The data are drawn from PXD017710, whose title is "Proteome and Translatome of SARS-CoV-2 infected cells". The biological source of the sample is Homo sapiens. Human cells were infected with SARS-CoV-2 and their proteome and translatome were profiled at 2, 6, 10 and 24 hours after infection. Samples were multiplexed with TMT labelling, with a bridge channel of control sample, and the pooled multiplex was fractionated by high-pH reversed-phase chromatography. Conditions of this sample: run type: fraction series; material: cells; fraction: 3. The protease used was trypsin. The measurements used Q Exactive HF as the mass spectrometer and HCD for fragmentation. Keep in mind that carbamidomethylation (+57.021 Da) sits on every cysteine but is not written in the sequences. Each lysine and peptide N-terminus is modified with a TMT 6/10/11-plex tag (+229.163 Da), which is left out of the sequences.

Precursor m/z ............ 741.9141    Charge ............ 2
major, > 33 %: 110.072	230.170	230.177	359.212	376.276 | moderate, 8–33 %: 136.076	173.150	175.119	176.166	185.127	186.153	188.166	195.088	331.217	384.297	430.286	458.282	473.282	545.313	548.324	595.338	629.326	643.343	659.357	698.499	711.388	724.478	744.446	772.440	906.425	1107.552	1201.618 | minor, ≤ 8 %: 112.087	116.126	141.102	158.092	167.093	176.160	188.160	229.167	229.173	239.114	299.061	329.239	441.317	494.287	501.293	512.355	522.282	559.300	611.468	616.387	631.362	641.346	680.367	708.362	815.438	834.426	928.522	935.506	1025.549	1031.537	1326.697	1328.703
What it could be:
- EVSNIYGDK | almost certain, 99%
Modified residues: only the fixed ones | Molecular formula: C60[13C]8H109N13[15N]2O21 | Theoretical neutral mass: 1481.8132 Da | Precursor error: +0.3 ppm | Bonds covered: 7 of 8 | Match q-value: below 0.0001 | Protein's organism: Homo sapiens | Residues whose order the peaks leave open: G7-D8
Ion assignments: y1 (376.28) | y3 (548.32) | y4 (711.39) | y7 (1025.55) | b1 (359.21) | b2 (458.28) | b3 (545.31) | b4 (659.36) | b5 (772.44) | b6 (935.51) | b8 (1107.55) | b4-H2O (641.35) | a1 (331.22) | a2 (430.29) | a4 (631.36) | a5 (744.45) | imm(Y) (136.08) | cleaved tag (230.17)